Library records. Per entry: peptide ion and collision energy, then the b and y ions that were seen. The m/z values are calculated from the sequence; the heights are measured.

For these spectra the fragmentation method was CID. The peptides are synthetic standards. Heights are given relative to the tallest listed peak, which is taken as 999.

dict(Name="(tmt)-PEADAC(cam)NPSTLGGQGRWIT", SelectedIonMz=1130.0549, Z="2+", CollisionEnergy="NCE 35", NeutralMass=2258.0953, mz_values=[1070.526, 642.330, 1617.780, 987.537, 1013.984, 1272.670, 874.453, 920.944, 1386.712, 456.266, 713.367, 1088.585, 1084.493, 873.397, 527.303, 1171.525, 1385.657, 1546.743, 1803.844, 966.947, 632.352, 544.796, 693.860, 817.432, 1627.758, 1175.617, 1732.807, 760.410, 866.907, 902.426, 1442.678, 1499.700, 773.875, 809.394, 575.330, 588.312], intensity_values=[999, 829, 639, 599, 480, 450, 310, 280, 220, 200, 170, 170, 150, 130, 110, 110, 90, 90, 90, 80, 70, 60, 60, 60, 60, 50, 50, 30, 30, 30, 30, 30, 20, 20, 10, 10], ann=["b18²⁺", "b4", "y15", "y9", "b17²⁺", "y12", "y8", "b16²⁺", "y13", "b2", "b5", "y10", "b8", "b6", "b3", "b9", "b11", "y14", "y17", "y18²⁺", "y5", "y10²⁺", "y13²⁺", "y7", "b14", "y11", "y16", "y6", "y16²⁺", "y17²⁺", "b12", "b13", "y14²⁺", "y15²⁺", "y4", "y11²⁺"])

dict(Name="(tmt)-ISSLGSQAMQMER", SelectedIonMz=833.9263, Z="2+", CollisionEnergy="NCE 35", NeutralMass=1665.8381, mz_values=[1324.598, 1037.450, 973.552, 343.254, 517.318, 1150.534, 1237.566, 630.402, 1104.592, 1492.734, 902.514, 687.424, 1232.651, 430.286, 765.338, 980.429, 774.456, 694.301, 893.397, 563.261, 1363.691, 435.202, 304.162], intensity_values=[999, 719, 380, 330, 330, 300, 290, 280, 270, 270, 260, 220, 220, 210, 180, 170, 160, 150, 100, 80, 70, 50, 20], ann=["y12", "y9", "b8", "b1", "b3", "y10", "y11", "b4", "b9", "b12", "b7", "b5", "b10", "b2", "y6", "y8", "b6", "y5", "y7", "y4", "b11", "y3", "y2"])

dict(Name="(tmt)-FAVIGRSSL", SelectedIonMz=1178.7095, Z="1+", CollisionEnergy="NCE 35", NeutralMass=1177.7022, mz_values=[547.344, 660.428, 873.551, 448.276, 1047.615, 717.450, 519.289, 377.239, 960.583, 632.373, 802.478, 731.441, 462.267], intensity_values=[999, 839, 609, 559, 310, 270, 210, 190, 150, 140, 120, 60, 20], ann=["b3", "b4", "b6", "b2", "b8", "b5", "y5", "b1", "b7", "y6", "y8", "y7", "y4"])

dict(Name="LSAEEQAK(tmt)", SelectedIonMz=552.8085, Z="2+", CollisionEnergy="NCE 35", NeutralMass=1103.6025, mz_values=[376.276, 447.313, 575.371, 530.246, 729.341, 704.414, 658.304, 452.750, 496.267, 401.203, 417.232, 833.457, 352.711, 201.123, 272.160, 904.494], intensity_values=[999, 869, 629, 539, 380, 360, 330, 270, 140, 120, 100, 90, 60, 50, 50, 50], ann=["y1", "y2", "y3", "b5", "b7", "y4", "b6", "y6²⁺", "y7²⁺", "b4", "y5²⁺", "y5", "y4²⁺", "b2", "b3", "y6"])

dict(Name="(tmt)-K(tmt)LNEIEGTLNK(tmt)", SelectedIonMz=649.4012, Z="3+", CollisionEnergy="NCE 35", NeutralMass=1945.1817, mz_values=[593.366, 472.302, 528.845, 490.319, 672.400, 761.472, 621.877, 890.514, 728.942, 603.403, 407.781, 376.276, 1003.599, 704.450, 785.964, 1056.682, 294.218, 350.760, 587.428, 943.598, 814.555, 1185.724, 700.512, 1132.641, 1246.684, 1242.746, 1359.768], intensity_values=[999, 669, 529, 450, 440, 440, 320, 300, 250, 230, 200, 130, 110, 100, 100, 50, 40, 40, 40, 40, 30, 30, 20, 20, 20, 10, 10], ann=["b6²⁺", "b4²⁺", "b5²⁺", "y2", "b8²⁺", "y5", "b7²⁺", "y6", "b9²⁺", "y3", "b3²⁺", "y1", "y7", "y4", "b10²⁺", "b5", "b1²⁺", "b2²⁺", "b1", "b4", "b3", "b6", "b2", "y8", "y9", "b7", "y10"])

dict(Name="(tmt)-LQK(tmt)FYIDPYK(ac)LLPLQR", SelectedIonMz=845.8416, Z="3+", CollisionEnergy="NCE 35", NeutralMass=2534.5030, mz_values=[683.910, 1169.704, 955.563, 569.855, 626.398, 513.314, 899.021, 1012.105, 739.482, 1366.813, 488.323, 1284.731, 414.789, 585.356, 813.968, 909.588, 1072.651, 1097.135, 1138.703], intensity_values=[999, 390, 90, 70, 70, 60, 50, 50, 40, 40, 30, 30, 20, 20, 20, 20, 10, 10, 10], ann=["b7²⁺", "y9", "b11²⁺", "b5²⁺", "y5", "y4", "b10²⁺", "b12²⁺", "y6", "b7", "b4²⁺", "y10", "b3²⁺", "y9²⁺", "b9²⁺", "y7", "y8", "y15²⁺", "b5"])

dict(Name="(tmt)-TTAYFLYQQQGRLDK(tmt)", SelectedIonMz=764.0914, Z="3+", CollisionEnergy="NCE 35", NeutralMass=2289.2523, mz_values=[957.999, 376.276, 980.528, 813.434, 926.518, 894.486, 930.004, 666.366, 812.954, 604.387, 682.878, 1089.582, 503.303, 739.420, 491.303, 843.944, 331.218, 432.266, 900.486, 1217.640, 473.288, 601.346, 817.509, 945.568, 1364.748, 302.697, 537.317, 1073.626, 1201.685, 1345.699, 409.258, 1477.832, 1686.880], intensity_values=[999, 370, 360, 310, 240, 230, 190, 180, 120, 110, 110, 100, 90, 90, 80, 80, 60, 50, 50, 50, 30, 30, 30, 30, 30, 20, 20, 20, 20, 20, 10, 10, 10], ann=["b14²⁺", "y1", "y14²⁺", "b5", "b6", "y12²⁺", "y13²⁺", "b4", "y11²⁺", "y3", "y9²⁺", "b7", "b3", "y10²⁺", "y2", "b12²⁺", "b1", "b2", "b13²⁺", "b8", "y6²⁺", "y8²⁺", "y5", "y6", "y9", "y3²⁺", "y7²⁺", "y7", "y8", "b9", "y5²⁺", "y10", "b12"])

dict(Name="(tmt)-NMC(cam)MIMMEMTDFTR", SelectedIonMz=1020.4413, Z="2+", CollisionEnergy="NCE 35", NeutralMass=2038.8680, mz_values=[879.409, 766.325, 1161.474, 423.235, 1270.532, 1617.647, 770.350, 635.284, 1274.558, 1141.490, 1565.629, 1405.598, 899.393, 1010.449, 1696.669, 344.213, 1030.433, 475.254, 1401.573, 1865.764, 1502.621, 639.310, 538.262, 637.783, 1764.716, 848.838, 703.303, 783.318, 515.720], intensity_values=[999, 779, 759, 649, 639, 609, 589, 500, 460, 410, 370, 330, 300, 280, 280, 270, 270, 260, 190, 120, 110, 100, 80, 60, 60, 40, 20, 20, 10], ann=["b5", "b4", "y9", "y3", "b8", "b11", "y6", "b3", "y10", "b7", "y12", "y11", "y7", "b6", "y13", "b1", "y8", "b2", "b9", "b13", "b10", "y5", "y4", "y10²⁺", "b12", "y13²⁺", "y11²⁺", "y12²⁺", "y8²⁺"])

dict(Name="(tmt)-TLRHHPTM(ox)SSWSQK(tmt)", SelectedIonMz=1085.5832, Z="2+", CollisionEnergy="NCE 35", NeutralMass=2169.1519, mz_values=[444.302, 1433.704, 1726.865, 376.276, 331.218, 737.462, 897.949, 790.404, 1839.949, 971.574, 1794.891, 920.478, 874.521, 951.510, 1296.646, 717.356, 785.885, 1219.657, 1306.689, 1570.763, 653.848, 833.920, 863.936, 864.478, 1098.545, 1199.593, 591.366, 648.826, 777.446, 1072.621, 1393.721, 1579.800, 536.814, 549.776, 600.403, 697.364], intensity_values=[999, 699, 460, 350, 290, 240, 180, 140, 130, 120, 100, 90, 70, 70, 50, 40, 40, 40, 40, 40, 30, 30, 30, 30, 30, 30, 20, 20, 20, 20, 20, 20, 10, 10, 10, 10], ann=["b2", "y10", "y12", "y1", "b1", "b4", "b13²⁺", "b11²⁺", "y13", "b6", "b13", "y13²⁺", "b5", "y6", "y9", "y10²⁺", "y11²⁺", "b8", "b9", "y11", "b9²⁺", "b12²⁺", "y12²⁺", "y5", "y7", "y8", "y3", "y9²⁺", "y4", "b7", "b10", "b11", "b7²⁺", "y7²⁺", "b3", "b10²⁺"])